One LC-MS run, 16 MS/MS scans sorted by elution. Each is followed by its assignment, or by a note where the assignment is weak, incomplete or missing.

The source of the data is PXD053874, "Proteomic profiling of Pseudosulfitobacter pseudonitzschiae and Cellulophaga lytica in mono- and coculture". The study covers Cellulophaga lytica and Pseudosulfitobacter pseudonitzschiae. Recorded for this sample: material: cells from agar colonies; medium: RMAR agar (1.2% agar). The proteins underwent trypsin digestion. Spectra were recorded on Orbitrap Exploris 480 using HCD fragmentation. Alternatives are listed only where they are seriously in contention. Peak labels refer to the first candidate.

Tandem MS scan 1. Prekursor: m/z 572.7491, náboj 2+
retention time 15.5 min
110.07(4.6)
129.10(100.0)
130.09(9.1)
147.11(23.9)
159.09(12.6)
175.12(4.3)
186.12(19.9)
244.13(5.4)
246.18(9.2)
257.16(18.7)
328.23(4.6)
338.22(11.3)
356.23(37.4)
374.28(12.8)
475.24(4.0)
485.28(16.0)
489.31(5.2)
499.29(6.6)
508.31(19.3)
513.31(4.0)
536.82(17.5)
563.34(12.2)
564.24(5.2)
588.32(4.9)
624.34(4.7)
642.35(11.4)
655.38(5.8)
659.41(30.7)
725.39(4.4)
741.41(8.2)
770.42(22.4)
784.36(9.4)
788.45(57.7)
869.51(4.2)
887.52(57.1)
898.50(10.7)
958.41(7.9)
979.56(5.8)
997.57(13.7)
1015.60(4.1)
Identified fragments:
  147.11 y1+ +K
  784.36 y6+
  958.41 y7+ +C[+71.0371]
  129.10 y1-H2O+
  130.09 y1-NH3+
  564.24 precursor-NH3++
  110.07 imm(H)
  159.09 imm(W)
Potential peptides:
* WC[+71.0371]SYYHSK (90%)

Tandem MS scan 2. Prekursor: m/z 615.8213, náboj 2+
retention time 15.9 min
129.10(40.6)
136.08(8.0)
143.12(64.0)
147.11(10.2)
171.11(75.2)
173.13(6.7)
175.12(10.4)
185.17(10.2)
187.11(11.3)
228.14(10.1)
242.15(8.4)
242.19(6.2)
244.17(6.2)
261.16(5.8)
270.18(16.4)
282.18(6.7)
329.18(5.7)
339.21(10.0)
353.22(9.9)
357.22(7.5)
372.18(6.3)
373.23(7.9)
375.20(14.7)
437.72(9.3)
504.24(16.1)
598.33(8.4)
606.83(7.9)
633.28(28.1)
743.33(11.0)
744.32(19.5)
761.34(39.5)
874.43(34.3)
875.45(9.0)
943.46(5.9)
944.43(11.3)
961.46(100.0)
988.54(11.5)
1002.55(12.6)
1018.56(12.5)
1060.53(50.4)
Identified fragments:
  147.11 y1+ +K
  261.16 y2+ +N
  375.20 y3+ +N
  504.24 y4+ +E
  633.28 y5+ +E
  761.34 y6+ +Q
  874.43 y7+ +L
  437.72 y7++
  961.46 y8+ +S
  1060.53 y9+ +V
  171.11 b2+ +AV
  270.18 b3+ +V
  357.22 b4+ +S
  129.10 y1-H2O+
  743.33 y6-H2O+
  744.32 y6-NH3+
  943.46 y8-H2O+
  944.43 y8-NH3+
  339.21 b4-H2O+
  143.12 a2+
  242.19 a3+
  187.11 VS internal
  242.15 LQ internal
  329.18 SLQ internal
Potential peptides:
* AVVSLQEENNK (99%)

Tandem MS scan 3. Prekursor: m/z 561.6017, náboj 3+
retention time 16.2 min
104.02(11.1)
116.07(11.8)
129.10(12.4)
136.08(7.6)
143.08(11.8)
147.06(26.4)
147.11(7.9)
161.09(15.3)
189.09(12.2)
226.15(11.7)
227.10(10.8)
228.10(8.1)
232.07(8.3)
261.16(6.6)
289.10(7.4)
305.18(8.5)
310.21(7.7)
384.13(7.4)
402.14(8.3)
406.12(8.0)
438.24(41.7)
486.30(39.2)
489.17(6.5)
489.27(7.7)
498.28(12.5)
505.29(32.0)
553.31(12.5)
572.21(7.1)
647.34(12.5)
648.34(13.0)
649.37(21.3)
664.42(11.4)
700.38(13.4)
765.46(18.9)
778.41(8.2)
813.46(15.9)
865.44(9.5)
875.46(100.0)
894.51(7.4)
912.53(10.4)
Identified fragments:
  147.11 y1+ +K
  261.16 y2+ +N
  486.30 y4+ +PK
  649.37 y5+ +Y
  778.41 y6+ +E
  875.46 y7+ +P
  438.24 y7++
  189.09 b2+ +ST
  129.10 y1-H2O+
  402.14 b4-H2O+
  161.09 a2+
  226.15 PK internal
  227.10 PE internal
  232.07 C[+71.0371]G internal
  406.12 C[+71.0371]GC[+71.0371] internal
  136.08 imm(Y)
Potential peptides:
* STC[+71.0371]GC[+71.0371]TIPEYPKNK (90%)

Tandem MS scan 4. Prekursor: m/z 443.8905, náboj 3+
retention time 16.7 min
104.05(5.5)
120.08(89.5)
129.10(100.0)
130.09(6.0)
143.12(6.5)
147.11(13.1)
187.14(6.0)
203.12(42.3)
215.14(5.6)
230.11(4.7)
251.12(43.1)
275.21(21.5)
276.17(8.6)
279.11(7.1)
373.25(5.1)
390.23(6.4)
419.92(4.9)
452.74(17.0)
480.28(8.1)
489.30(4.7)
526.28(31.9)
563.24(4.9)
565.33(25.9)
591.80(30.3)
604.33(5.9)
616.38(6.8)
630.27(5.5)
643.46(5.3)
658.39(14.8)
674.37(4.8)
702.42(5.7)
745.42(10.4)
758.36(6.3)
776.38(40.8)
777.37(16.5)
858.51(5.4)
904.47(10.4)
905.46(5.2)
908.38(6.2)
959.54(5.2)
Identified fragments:
  147.11 y1+ +K
  275.21 y2+ +K
  390.23 y3+ +D
  489.30 y4+ +V
  604.33 y5+ +D
  776.38 y7+ +GD
  904.47 y8+ +K
  452.74 y8++
  526.28 y9++ +F
  591.80 y10++ +M
  279.11 b2+ +FM
  129.10 y1-H2O+
  130.09 y1-NH3+
  758.36 y7-H2O+
  251.12 a2+
  276.17 FK internal
  104.05 imm(M)
  120.08 imm(F)
Potential peptides:
* FMFKGDDVDKK (99%)

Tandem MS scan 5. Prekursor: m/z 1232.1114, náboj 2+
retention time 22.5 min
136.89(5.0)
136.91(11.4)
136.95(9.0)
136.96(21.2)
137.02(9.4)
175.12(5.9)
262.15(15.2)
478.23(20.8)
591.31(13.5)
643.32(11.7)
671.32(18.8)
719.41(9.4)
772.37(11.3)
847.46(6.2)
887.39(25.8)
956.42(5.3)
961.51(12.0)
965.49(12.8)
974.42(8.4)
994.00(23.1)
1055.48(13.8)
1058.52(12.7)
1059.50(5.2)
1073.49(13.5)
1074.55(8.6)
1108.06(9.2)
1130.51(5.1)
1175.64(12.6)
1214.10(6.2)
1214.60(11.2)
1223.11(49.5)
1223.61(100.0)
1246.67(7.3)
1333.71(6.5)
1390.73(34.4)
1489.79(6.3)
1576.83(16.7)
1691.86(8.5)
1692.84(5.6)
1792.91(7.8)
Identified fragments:
  175.12 y1+ +R
  262.15 y2+ +S
  478.23 y4+ +SE
  591.31 y5+ +L
  719.41 y6+ +K
  847.46 y7+ +Q
  961.51 y8+ +N
  1175.64 y10+ +TL
  1246.67 y11+ +A
  1333.71 y12+ +S
  1390.73 y13+ +G
  1489.79 y14+ +V
  1576.83 y15+ +S
  1691.86 y16+ +D
  1792.91 y17+ +T
  965.49 y18++ +H
  994.00 y19++ +G
  1058.52 y20++ +E
  1108.06 y21++ +V
  671.32 b6+
  772.37 b7+ +T
  887.39 b8+ +D
  974.42 b9+ +S
  1073.49 b10+ +V
  1130.51 b11+ +G
  1055.48 b10-H2O+
  643.32 a6+
  1223.11 precursor-H2O++
  1223.61 precursor-NH3++
Potential peptides:
* FTVEGHTDSVGSATLNQKLSESR (99%)

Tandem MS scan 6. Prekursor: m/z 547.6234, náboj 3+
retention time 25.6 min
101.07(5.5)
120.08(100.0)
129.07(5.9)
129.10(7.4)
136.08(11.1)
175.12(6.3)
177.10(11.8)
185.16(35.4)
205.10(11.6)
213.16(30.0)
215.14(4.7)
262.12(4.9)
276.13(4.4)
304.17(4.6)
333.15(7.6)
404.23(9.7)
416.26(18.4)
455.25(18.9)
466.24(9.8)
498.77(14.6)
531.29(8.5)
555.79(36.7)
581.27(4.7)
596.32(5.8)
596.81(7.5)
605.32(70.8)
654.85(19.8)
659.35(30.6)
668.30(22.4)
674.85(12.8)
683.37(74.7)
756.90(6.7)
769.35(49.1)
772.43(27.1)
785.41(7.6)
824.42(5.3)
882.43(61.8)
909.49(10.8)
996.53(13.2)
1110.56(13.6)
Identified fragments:
  175.12 y1+ +R
  416.26 y4+ +GIA
  659.35 y6+ +QD
  772.43 y7+ +I
  909.49 y8+ +H
  455.25 y8++
  996.53 y9+ +S
  498.77 y9++
  605.32 y11++ +VN
  654.85 y12++ +V
  683.37 y13++ +G
  756.90 y14++ +F
  785.41 y15++ +G
  129.07 b2+ +AG
  276.13 b3+ +F
  333.15 b4+ +G
  531.29 b6+ +VV
  1110.56 b11+
  555.79 b11++
  596.32 y11-H2O++
  596.81 y11-NH3++
  674.85 y13-NH3++
  101.07 a2+
  177.10 GF-CO internal
  205.10 GF internal
  262.12 GFG internal
  304.17 FGV internal
  466.24 SHIQ internal
  120.08 imm(F)
Potential peptides:
* AGFGVVNSHIQDGIAR (99%)

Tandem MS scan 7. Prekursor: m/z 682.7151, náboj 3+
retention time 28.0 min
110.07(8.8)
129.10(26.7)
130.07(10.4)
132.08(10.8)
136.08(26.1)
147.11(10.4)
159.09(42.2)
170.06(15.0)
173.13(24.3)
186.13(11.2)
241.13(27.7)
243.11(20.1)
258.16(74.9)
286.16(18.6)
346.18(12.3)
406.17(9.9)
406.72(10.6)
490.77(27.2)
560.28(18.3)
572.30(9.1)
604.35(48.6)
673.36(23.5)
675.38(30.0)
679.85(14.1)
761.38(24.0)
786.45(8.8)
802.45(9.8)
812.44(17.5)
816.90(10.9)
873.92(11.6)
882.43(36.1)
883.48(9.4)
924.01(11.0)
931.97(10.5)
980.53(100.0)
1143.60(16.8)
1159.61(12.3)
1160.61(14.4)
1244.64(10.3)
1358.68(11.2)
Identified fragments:
  346.18 y3+ +GNR
  560.28 y5+ +VD
  673.36 y6+ +I
  786.45 y7+ +I
  1159.61 y10+ +PEF
  173.13 a2+
  1160.61 y10+ isotope
Potential peptides:
* SIDKLTTKPEFIIVDGNR (90%)

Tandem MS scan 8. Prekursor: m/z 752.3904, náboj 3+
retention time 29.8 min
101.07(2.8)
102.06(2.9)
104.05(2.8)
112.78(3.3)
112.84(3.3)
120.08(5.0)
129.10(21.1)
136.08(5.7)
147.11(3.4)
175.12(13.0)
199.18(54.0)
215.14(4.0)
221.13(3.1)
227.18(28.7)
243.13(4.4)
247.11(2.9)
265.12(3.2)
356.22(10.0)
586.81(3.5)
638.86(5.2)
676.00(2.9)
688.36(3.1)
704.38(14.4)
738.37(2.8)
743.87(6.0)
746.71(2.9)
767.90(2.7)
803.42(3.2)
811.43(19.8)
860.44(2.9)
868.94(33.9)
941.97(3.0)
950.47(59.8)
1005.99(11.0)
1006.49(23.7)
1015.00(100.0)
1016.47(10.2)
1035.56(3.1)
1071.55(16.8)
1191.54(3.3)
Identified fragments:
  175.12 y1+ +R
  638.86 y10++
  704.38 y11++ +M
  811.43 y13++ +DV
  868.94 y14++ +D
  950.47 y15++ +Y
  1015.00 y16++ +E
  1071.55 y17++ +L
  227.18 b2+ +LL
  356.22 b3+ +E
  941.97 y15-NH3++
  1005.99 y16-H2O++
  1006.49 y16-NH3++
  199.18 a2+
  215.14 LE-CO internal
  243.13 LE internal
  101.07 imm(Q)
  102.06 imm(E)
  104.05 imm(M)
  136.08 imm(Y)
Potential peptides:
* LLEYDDVMNAQREVIYKR (90%)

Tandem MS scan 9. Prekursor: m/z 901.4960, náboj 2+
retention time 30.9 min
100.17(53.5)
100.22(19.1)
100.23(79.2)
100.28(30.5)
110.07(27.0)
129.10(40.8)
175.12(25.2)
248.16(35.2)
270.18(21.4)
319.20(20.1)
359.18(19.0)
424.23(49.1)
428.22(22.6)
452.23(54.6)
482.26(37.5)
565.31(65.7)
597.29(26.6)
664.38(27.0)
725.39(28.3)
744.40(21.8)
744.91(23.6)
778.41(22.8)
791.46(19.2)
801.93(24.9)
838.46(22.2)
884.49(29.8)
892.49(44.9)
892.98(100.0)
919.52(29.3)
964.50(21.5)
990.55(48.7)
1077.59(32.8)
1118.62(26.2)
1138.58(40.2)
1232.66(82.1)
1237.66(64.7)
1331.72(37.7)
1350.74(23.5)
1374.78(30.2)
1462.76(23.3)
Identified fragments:
  175.12 y1+ +R
  1077.59 y10+
  1374.78 y13+ +PLS
  428.22 b4+
  725.39 b7+ +PLS
  892.49 precursor-H2O++
  892.98 precursor-NH3++
Potential peptides:
* AAREPLSYVGINSVGLR (60%)

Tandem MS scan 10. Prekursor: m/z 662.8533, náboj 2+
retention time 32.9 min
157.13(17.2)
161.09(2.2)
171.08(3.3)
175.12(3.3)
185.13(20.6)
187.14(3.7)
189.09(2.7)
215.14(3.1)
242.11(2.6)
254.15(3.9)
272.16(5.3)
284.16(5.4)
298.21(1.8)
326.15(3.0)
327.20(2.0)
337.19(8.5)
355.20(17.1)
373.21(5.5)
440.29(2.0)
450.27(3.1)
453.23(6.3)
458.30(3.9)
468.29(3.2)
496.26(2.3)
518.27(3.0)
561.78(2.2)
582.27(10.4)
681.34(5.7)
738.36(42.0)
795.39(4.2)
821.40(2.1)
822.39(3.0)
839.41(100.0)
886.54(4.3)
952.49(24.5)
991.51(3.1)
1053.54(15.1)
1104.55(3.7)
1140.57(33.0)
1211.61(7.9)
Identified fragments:
  175.12 y1+ +R
  453.23 y3+ +MF
  582.27 y4+ +E
  681.34 y5+ +V
  738.36 y6+ +G
  839.41 y7+ +T
  952.49 y8+ +I
  1053.54 y9+ +T
  1140.57 y10+ +S
  1211.61 y11+ +A
  185.13 b2+ +LA
  272.16 b3+ +S
  373.21 b4+ +T
  821.40 y7-H2O+
  518.27 y9-H2O++
  561.78 y10-H2O++
  254.15 b3-H2O+
  355.20 b4-H2O+
  468.29 b5-H2O+
  157.13 a2+
  161.09 ST-CO internal
  171.08 ST-H2O internal
  187.14 TI-CO internal
  189.09 ST internal
  215.14 TI internal
Potential peptides:
* LASTITGVEMFR (99%)

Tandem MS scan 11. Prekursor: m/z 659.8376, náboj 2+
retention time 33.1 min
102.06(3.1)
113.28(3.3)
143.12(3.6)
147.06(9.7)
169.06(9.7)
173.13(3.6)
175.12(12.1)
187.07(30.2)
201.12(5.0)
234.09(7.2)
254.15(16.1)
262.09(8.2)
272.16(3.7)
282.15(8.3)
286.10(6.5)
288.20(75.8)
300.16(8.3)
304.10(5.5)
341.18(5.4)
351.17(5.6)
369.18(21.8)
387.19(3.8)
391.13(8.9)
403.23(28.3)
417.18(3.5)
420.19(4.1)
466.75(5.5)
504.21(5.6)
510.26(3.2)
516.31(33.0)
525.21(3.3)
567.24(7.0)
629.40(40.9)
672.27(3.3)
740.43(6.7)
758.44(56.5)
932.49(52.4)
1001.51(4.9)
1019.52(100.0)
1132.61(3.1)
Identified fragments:
  175.12 y1+ +R
  288.20 y2+ +L
  403.23 y3+ +D
  516.31 y4+ +I
  629.40 y5+ +I
  758.44 y6+ +E
  932.49 y7+ +C[+71.0371]
  466.75 y7++
  1019.52 y8+ +S
  510.26 y8++
  1132.61 y9+ +I
  187.07 b2+ +EG
  300.16 b3+ +I
  387.19 b4+ +S
  740.43 y6-H2O+
  1001.51 y8-H2O+
  169.06 b2-H2O+
  282.15 b3-H2O+
  369.18 b4-H2O+
  672.27 b6-H2O+
  102.06 a1+
  272.16 a3+
  173.13 IS-CO internal
  201.12 IS internal
  234.09 SC[+71.0371]-CO internal
  262.09 SC[+71.0371] internal
  304.10 C[+71.0371]E internal
  391.13 SC[+71.0371]E internal
  417.18 C[+71.0371]EI internal
  504.21 ISC[+71.0371]E internal
Potential peptides:
* EGISC[+71.0371]EIIDLR (90%)

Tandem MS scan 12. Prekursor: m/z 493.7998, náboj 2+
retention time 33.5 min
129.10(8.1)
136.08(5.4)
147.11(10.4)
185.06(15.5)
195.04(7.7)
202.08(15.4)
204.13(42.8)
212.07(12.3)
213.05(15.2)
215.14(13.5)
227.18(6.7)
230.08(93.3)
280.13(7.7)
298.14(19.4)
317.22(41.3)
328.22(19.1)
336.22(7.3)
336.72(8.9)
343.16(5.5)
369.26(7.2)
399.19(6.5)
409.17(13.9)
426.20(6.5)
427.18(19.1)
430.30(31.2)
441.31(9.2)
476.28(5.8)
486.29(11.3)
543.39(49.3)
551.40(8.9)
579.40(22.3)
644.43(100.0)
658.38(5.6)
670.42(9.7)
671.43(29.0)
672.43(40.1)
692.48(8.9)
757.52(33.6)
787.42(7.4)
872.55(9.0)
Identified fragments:
  147.11 y1+ +K
  204.13 y2+ +G
  317.22 y3+ +L
  430.30 y4+ +L
  543.39 y5+ +L
  644.43 y6+ +T
  757.52 y7+ +I
  230.08 b2+ +DN
  343.16 b3+ +I
  129.10 y1-H2O+
  212.07 b2-H2O+
  213.05 b2-NH3+
  426.20 b4-H2O+
  427.18 b4-NH3+
  202.08 a2+
  215.14 IT internal
  227.18 LL internal
  328.22 ITL internal
  441.31 ITLL internal
Potential peptides:
* DNITLLLGK (99%)

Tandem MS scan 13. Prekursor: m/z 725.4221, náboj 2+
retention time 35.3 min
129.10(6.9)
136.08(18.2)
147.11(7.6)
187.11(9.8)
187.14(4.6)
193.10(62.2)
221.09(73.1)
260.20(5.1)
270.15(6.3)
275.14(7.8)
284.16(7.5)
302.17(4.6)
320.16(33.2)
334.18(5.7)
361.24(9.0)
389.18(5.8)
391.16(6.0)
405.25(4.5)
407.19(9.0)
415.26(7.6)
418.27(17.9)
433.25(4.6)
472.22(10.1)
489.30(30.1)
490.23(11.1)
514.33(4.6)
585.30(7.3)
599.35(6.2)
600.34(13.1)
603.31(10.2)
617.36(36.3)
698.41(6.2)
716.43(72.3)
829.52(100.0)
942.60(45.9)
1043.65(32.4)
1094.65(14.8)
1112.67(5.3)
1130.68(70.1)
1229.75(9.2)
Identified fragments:
  147.11 y1+ +K
  260.20 y2+ +L
  361.24 y3+ +T
  418.27 y4+ +G
  489.30 y5+ +A
  617.36 y6+ +Q
  716.43 y7+ +V
  829.52 y8+ +L
  415.26 y8++
  942.60 y9+ +I
  1043.65 y10+ +T
  1130.68 y11+ +S
  1229.75 y12+ +V
  221.09 b2+ +GY
  320.16 b3+ +V
  407.19 b4+ +S
  129.10 y1-H2O+
  599.35 y6-H2O+
  600.34 y6-NH3+
  1112.67 y11-H2O+
  389.18 b4-H2O+
  490.23 b5-H2O+
  603.31 b6-H2O+
  193.10 a2+
  187.11 VS internal
  284.16 STI-H2O internal
  302.17 STI internal
  136.08 imm(Y)
Potential peptides:
* GYVSTILVQAGTLK (99%)

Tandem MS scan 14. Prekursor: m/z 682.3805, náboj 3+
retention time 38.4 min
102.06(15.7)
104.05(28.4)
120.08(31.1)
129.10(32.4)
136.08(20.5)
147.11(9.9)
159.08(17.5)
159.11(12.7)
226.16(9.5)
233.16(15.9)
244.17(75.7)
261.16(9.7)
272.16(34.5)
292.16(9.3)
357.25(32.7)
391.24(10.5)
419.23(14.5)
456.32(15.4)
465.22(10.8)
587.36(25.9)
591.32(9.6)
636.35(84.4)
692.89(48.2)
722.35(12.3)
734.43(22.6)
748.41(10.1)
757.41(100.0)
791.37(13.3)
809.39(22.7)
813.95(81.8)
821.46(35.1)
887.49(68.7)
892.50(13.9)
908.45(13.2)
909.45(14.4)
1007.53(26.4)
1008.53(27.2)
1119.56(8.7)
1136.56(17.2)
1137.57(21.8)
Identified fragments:
  636.35 y11++
  692.89 y12++ +L
  757.41 y13++ +E
  813.95 y14++ +I
  159.08 b2+ +TG
  272.16 b3+ +L
  419.23 b4+ +F
  887.49 b16++
  748.41 y13-H2O++
  244.17 a3+
  233.16 LF-CO internal
  261.16 LF internal
  102.06 imm(E)
  120.08 imm(F)
  136.08 imm(Y)
Potential peptides:
* TGLFIELPVGYEAQVRPR (90%)
Another precursor seems to contribute: YKEGLMSVEDASFMVLPK (3+), giving y1+ 147.11, b2+ 292.16, y3+ 357.25, y4+ 456.32, y5+ 587.36, b5+ 591.32, b6+ 722.35, y6+ 734.43, b7+ 809.39, y7+ 821.46, y8+ 892.50, b8+ 908.45, y9+ 1007.53, y10+ 1136.56

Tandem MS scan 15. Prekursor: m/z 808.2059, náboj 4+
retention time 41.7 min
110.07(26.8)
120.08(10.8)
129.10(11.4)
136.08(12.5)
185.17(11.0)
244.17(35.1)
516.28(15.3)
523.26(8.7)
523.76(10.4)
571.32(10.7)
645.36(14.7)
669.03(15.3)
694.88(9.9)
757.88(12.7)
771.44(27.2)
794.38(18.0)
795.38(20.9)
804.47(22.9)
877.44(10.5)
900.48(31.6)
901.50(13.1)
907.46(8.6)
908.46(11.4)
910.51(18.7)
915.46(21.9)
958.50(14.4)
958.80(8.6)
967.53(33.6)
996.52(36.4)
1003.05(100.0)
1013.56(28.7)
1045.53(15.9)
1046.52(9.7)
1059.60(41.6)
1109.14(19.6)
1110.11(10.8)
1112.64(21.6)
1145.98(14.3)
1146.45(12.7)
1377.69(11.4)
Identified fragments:
  244.17 y2+ +PK
  571.32 y5+ +NNV
  771.44 y7+ +SL
  900.48 y8+ +E
  1013.56 y9+ +I
  1112.64 y10+ +V
  804.47 b14++
  910.51 b16++ +PD
  967.53 b17++ +N
  645.36 b17+++
  1003.05 b18++ +A
  669.03 b18+++
  1059.60 b19++ +I
  1109.14 b20++ +V
  129.10 y1-H2O+
  901.50 b16-H2O++
  110.07 imm(H)
  136.08 imm(Y)
Potential peptides:
* IKNNKLEALLAHVYPDNAIVIESLNNVPK (90%)

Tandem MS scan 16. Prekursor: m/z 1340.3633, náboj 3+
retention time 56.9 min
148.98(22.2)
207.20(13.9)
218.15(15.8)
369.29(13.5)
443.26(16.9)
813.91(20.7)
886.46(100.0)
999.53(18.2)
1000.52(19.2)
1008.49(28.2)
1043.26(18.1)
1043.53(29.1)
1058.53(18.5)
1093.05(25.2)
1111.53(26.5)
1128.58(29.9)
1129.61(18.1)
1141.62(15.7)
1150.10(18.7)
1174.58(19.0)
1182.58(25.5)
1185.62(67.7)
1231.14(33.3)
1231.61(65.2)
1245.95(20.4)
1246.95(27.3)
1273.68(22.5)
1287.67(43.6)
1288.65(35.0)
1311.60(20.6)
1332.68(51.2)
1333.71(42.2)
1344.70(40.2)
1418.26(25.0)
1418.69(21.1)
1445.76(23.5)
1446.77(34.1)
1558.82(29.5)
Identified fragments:
  218.15 y2+ +AK
  886.46 y8+
  1128.58 y10+ +EL
  1185.62 y11+ +G
  1332.68 y12+ +F
  1445.76 y13+ +I
  1558.82 y14+ +L
  1111.53 b9+
  1182.58 b10+ +A
  1311.60 b11+ +E
  1093.05 b19++
  1174.58 b20++ +Y
  1231.14 b21++ +L
  1287.67 b22++ +L
  1446.77 y13+ isotope
Potential peptides:
* YRGYSIEELAEKADFLEVAYLLIFGELPNTDQLAK (90%)